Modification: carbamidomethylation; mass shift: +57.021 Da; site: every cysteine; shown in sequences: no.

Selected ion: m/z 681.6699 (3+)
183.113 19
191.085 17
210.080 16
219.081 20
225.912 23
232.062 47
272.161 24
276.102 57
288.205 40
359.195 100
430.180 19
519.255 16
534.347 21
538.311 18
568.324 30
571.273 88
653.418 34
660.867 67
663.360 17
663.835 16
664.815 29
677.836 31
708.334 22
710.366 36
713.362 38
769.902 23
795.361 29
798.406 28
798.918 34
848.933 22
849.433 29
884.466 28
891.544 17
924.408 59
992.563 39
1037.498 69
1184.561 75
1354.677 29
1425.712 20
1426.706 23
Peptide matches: {"AGM[+15.9949]ATGLAGLFLESHPDPDK": "99%"}
PTMs: oxidation on M3 | Error: +4.9 ppm | Bonds covered: 13 of 19 | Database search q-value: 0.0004 | Precursor neutral mass: 2041.988 Da | Residues whose order the peaks leave open: A1-M3, G9-L10, P16-D17, P18-K20
Assigned peaks: 191.085 internal-M[+15.9949]A-CO; 219.081 internal-M[+15.9949]A; 272.161 internal-TGL; 276.102 b3; 359.195 y3; 430.180 b5-H2O; 519.255 y9^2; 571.273 y5; 677.836 y12^2; 708.334 y6; 713.362 y13^2; 769.902 y14^2; 795.361 y7; 798.406 y15^2; 848.933 y16^2; 849.433 y16^2+i; 884.466 y17^2; 924.408 y8; 1037.498 y9; 1184.561 y10; 1354.677 y12; 1425.712 y13; 1426.706 y13+i

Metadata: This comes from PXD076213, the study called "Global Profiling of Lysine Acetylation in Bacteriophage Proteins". Proteolytic enzyme: trypsin. Mass spectrometer Q Exactive HF, fragmentation HCD.